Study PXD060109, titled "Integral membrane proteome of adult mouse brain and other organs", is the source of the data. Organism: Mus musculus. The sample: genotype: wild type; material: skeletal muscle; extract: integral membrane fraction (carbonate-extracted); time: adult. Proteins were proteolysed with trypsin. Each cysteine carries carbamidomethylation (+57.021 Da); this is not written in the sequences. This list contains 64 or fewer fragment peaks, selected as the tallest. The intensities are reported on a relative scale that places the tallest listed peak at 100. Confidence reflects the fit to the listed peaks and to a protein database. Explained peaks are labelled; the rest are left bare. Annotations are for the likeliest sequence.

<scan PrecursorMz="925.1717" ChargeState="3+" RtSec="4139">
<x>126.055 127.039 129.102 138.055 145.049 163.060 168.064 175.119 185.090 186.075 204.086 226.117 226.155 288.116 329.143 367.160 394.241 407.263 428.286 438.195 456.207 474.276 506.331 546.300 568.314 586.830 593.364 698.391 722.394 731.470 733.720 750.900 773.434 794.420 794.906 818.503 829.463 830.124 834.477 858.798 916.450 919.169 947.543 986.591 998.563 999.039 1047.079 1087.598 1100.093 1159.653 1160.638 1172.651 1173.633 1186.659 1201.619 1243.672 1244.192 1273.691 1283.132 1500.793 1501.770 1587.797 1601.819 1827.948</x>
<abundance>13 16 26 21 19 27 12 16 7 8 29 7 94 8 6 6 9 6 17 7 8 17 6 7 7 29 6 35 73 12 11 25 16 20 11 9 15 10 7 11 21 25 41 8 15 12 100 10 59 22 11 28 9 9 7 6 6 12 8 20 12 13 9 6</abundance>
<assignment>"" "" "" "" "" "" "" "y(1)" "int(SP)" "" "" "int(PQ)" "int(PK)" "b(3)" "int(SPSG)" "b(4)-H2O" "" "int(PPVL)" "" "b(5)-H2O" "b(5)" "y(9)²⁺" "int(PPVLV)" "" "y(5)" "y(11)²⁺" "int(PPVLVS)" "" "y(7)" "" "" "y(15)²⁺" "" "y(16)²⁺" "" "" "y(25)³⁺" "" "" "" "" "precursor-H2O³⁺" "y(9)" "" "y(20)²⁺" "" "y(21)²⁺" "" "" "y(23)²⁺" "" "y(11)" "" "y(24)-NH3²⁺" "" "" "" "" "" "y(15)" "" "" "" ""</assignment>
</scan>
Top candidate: EASPAPKPPVLVSPSGSPQPKPGPPQAR
Reliability: very likely
Chemical formula: C124H201N35O37 | Theoretical neutral mass: 2772.4923 Da | Precursor error: +0.4 ppm | Explained intensity: 54% | Cleavages seen: 11 of 27 | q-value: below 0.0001 | Precursor neutral mass: 2772.493 Da | Residues the ladder does not order: E1-S3, P4-A5, P6-K7, P9-V12, P14-S17, P18-Q19, P20-K21, P22-G23, P24-A27